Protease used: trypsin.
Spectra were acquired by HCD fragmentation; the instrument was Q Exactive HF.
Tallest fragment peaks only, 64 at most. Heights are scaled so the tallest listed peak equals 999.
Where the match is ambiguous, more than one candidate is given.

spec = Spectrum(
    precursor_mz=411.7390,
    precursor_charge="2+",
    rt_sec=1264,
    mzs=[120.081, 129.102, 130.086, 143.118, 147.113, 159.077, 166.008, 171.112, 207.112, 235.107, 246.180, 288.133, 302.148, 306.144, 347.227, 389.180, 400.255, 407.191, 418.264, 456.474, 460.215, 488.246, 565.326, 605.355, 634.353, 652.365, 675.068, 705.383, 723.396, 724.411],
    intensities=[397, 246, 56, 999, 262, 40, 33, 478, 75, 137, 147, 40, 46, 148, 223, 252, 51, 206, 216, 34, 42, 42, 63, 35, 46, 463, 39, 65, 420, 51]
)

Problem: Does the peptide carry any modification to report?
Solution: No, none.

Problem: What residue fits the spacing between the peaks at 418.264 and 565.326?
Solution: The step is 147.062; phenylalanine (F) has residue mass 147.068 and matches it.

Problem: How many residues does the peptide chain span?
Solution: A total of 8 residues.

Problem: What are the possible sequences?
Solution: VASFATVK
Confidence: firm, 99%

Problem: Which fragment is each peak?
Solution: 147.113 y1; 246.180 y2; 347.227 y3; 418.264 y4; 565.326 y5; 652.365 y6; 723.396 y7; 171.112 b2; 129.102 y1-H2O; 130.086 y1-NH3; 400.255 y4-H2O; 634.353 y6-H2O; 705.383 y7-H2O; 143.118 a2; 159.077 int AS; 207.112 int SF-CO; 235.107 int SF; 288.133 int ASF-H2O; 306.144 int ASF; 407.191 int SFAT; 120.081 imm(F)

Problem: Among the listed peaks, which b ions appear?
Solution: b2.

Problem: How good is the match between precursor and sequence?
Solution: The calculated m/z comes out at 411.7396, for an error of -1.5 ppm.

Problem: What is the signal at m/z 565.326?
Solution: Ion y5 is the peak at m/z 565.326: the last 5 residues (FATVK), charge 1+.